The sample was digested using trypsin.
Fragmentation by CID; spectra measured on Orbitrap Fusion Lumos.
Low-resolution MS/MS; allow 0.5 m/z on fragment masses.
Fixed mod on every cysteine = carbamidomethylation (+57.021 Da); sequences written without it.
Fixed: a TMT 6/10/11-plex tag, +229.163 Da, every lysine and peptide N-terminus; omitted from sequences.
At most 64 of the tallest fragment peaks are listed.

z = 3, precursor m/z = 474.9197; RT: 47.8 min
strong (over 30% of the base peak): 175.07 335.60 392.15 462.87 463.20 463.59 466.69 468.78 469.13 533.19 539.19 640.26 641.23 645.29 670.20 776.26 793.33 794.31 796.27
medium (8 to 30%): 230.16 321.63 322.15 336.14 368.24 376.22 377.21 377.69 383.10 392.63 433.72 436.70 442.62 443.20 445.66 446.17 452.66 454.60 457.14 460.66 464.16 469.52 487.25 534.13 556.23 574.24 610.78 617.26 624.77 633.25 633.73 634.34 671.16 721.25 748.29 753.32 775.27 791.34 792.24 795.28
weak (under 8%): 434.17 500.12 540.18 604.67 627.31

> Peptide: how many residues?
The peptide has 10 residues.

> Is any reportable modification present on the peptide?
The answer is no.

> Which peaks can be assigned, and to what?
y5 = 640.26, p-H2O+++ = 469.13, b4++ = 335.60, b3 = 533.19, b4 = 670.20, y5 M+1 = 641.23, y1 = 175.07, y4 = 539.19, b5++ = 392.15, y6++ = 377.21, y6 = 753.32, b9++ = 624.77, y7++ = 445.66, b8++ = 556.23, b6++ = 442.62, b3 M+1 = 534.13, b4 M+1 = 671.16, b5-H2O++ = 383.10, b7++ = 500.12, y4 M+1 = 540.18

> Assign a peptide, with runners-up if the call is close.
MGDHLTNLHR, probability 99%

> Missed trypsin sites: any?
None were missed.

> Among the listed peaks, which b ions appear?
b3, b4, b5, b6, b7, b8 and b9.

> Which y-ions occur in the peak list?
y1, y4, y5, y6 and y7.